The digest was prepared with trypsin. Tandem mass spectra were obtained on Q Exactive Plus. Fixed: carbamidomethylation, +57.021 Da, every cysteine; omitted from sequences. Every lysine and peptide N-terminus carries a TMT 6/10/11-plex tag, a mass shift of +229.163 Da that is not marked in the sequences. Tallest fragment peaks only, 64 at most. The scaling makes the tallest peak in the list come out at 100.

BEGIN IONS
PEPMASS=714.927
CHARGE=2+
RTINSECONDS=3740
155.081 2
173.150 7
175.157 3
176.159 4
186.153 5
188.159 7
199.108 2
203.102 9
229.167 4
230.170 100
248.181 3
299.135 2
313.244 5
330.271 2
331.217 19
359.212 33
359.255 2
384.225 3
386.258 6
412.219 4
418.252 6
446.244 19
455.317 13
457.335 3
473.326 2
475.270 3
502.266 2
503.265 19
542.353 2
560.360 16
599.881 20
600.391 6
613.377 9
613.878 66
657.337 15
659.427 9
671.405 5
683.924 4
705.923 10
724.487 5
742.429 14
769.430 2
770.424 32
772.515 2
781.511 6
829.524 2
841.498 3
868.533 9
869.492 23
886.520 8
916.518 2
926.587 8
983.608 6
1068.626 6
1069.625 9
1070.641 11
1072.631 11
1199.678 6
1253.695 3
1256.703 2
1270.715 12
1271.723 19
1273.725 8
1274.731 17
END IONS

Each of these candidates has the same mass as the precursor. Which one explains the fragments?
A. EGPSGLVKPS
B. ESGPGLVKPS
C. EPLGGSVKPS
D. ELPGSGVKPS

Answer: B, ESGPGLVKPS. The b and y ions that match come to 11 for A, 14 for B, 8 for C and 8 for D.

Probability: 99%
Ions assigned:
| m/z | ion |
|---|---|
| 155.081 | internal GP |
| 203.102 | y2 |
| 230.170 | cleaved tag |
| 299.135 | internal SGPG |
| 331.217 | a1 |
| 359.212 | b1 |
| 418.252 | a2 |
| 446.244 | b2 |
| 455.317 | internal KP |
| 457.335 | internal VK |
| 475.270 | a3 |
| 503.265 | b3 |
| 542.353 | y3-H2O |
| 560.360 | y3 |
| 613.878 | b8 2+ |
| 657.337 | b5 |
| 659.427 | y4 |
| 705.923 | p-H2O 2+ |
| 724.487 | internal PGLVK |
| 742.429 | a6 |
| 770.424 | b6 |
| 772.515 | y5 |
| 841.498 | a7 |
| 869.492 | b7 |
| 926.587 | y7 |
| 983.608 | y8 |
| 1070.641 | y9 |